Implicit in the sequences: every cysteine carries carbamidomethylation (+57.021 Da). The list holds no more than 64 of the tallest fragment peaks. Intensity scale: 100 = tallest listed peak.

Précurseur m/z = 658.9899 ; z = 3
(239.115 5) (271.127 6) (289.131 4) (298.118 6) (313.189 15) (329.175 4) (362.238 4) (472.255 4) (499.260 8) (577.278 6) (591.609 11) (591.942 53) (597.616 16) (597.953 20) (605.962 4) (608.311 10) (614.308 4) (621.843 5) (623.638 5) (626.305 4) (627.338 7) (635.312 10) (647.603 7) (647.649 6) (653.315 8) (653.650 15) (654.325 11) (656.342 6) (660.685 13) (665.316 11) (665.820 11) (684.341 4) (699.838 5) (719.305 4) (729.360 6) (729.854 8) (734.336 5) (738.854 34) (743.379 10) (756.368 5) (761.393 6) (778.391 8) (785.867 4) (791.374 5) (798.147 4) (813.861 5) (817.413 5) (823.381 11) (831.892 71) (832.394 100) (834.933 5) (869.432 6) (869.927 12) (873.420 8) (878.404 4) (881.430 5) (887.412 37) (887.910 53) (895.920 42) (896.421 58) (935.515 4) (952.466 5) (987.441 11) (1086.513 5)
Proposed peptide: ALQWFDKVDESYMSKK (99%)
Modified residues: none
Formula: C90H135N21O27S
Intensity explained: 67%
Cleavages seen: 10 of 15
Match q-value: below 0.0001
Stretches of unproven order: D6-K7, D9-E10, Y12-M13, S14-K16
What each peak is:
832.394	y13^2 isotope
831.892	y13^2
896.421	y14^2 isotope
887.910	y14-NH3^2 isotope
895.920	y14^2
887.412	y14-NH3^2
738.854	y12^2
597.953	y14^3 isotope
597.616	y14^3
313.189	b3
653.650	parent-NH3^3 isotope
987.441	y8
665.820	y11^2 isotope
665.316	y11^2
823.381	y13-NH3^2
743.379	y6
635.312	y15^3
729.854	y12-H2O^2
653.315	parent-NH3^3
499.260	b4
577.278	int. WFDK
656.342	y5
1086.513	y9
952.466	y15^2
362.238	y3

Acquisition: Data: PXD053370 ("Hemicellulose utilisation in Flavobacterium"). The sample under study is from Flavobacterium sp. F52. Digestion: trypsin. Run on Orbitrap Fusion.